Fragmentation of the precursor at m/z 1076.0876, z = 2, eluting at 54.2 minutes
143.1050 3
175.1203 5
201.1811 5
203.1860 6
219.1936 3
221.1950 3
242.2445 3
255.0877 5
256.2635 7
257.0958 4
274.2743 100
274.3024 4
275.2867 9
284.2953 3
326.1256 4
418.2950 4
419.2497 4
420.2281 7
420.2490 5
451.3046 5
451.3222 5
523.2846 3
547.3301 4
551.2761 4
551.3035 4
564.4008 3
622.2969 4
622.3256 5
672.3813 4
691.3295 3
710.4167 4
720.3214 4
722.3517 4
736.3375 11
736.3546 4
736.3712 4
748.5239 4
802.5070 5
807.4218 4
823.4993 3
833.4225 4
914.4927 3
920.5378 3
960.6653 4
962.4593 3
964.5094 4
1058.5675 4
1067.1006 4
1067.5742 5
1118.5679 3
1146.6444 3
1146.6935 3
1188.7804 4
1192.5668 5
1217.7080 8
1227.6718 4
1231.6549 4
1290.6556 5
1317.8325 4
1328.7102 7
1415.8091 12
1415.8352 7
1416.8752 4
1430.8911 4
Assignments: y1 +R at 175.1203 | y3 +ML at 419.2497 | y7 at 807.4218 | y10 +LLL at 1146.6935 | y11 +A at 1217.7080 | y13 +PT at 1415.8091 | b2 +[+304.2054]-DM at 551.2761 | b3 +A at 622.3256 | b4 +N at 736.3546 | b5 +P at 833.4225 | b8 +TAL at 1118.5679 | b9 +L at 1231.6549 | a2 at 523.2846 | parent-H2O^2+ at 1067.1006 | parent-NH3^2+ at 1067.5742
Likeliest peptide: [+304.2054]-DMANPTALLLSAVMMLR
Match probability: 0.99
Elemental formula: C86[13C]7H163N24[15N]O26S3
Theoretical neutral mass: 2150.1568 Da
Precursor error: +1.8 ppm
Explained intensity: 18%
Backbone bonds with an ion: 11 of 16
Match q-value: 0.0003
Protein's organism: Felis catus

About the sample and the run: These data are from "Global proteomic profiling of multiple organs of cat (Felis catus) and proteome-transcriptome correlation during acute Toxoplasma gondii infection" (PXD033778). Origin (species): Felis catus. Sample details: time: 7 days post-infection. The proteins underwent trypsin digestion. Analysis was carried out on TripleTOF 5600.